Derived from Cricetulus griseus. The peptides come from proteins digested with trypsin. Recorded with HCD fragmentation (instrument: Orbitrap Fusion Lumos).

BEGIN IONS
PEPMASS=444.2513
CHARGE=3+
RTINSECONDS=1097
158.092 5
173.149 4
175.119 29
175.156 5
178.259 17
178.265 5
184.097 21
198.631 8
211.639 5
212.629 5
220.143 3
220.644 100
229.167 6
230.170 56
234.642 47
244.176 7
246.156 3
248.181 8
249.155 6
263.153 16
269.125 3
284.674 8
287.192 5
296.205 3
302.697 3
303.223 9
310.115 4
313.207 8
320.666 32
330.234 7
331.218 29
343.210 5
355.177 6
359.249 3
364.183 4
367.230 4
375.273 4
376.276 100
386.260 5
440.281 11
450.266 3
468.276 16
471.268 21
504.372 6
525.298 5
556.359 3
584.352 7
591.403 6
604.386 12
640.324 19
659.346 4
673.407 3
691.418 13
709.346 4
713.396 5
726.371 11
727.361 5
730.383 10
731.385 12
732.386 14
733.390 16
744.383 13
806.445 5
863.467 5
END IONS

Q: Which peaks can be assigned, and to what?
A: 376.28 y1 +K[+229.1629], 604.39 y2 +K[+100.0160], 302.70 y2 2+, 691.42 y3 +S, 806.45 y4 +D, 863.47 y5 +G, 331.22 b1 +[+229.1629]-T, 468.28 b2 +H, 234.64 b2 2+, 525.30 b3 +G, 263.15 b3 2+, 640.32 b4 +D, 320.67 b4 2+, 727.36 b5 +S, 364.18 b5 2+, 359.25 y1-NH3, 673.41 y3-H2O, 450.27 b2-H2O, 709.35 b5-H2O, 355.18 b5-H2O 2+, 303.22 a1, 440.28 a2, 310.12 internal HGD, 230.17 intact tag

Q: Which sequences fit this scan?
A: {"[+229.1629]-THGDSK[+100.0160]K[+229.1629]": 0.90}